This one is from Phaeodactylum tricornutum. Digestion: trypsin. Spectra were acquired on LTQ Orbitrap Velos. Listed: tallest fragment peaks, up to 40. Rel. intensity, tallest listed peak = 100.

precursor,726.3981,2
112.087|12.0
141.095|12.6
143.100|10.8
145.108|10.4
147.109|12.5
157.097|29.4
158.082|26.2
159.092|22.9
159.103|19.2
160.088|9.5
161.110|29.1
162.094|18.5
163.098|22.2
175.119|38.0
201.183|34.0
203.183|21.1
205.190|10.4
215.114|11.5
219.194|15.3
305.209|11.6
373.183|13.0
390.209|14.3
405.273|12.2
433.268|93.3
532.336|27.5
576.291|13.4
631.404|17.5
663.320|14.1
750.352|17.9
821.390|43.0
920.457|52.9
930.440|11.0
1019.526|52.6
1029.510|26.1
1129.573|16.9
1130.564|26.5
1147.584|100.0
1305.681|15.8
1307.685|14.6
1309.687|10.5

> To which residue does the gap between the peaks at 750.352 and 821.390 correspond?
Here the gap is 71.038, a match for alanine (A) with its residue mass of 71.037.

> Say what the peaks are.
y1 (175.119), y4 (390.209), y5 (576.291), y6 (663.320), y7 (750.352), y8 (821.390), y9 (920.457), y10 (1019.526), b1 (433.268), b2 (532.336), b3 (631.404), y2-17 (215.114), y4-17 (373.183), a1 (405.273), imm R-17 (112.087), imm W (159.092)

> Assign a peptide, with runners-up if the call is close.
(+304.21)-QVVASSWGTGR, near certain, 99%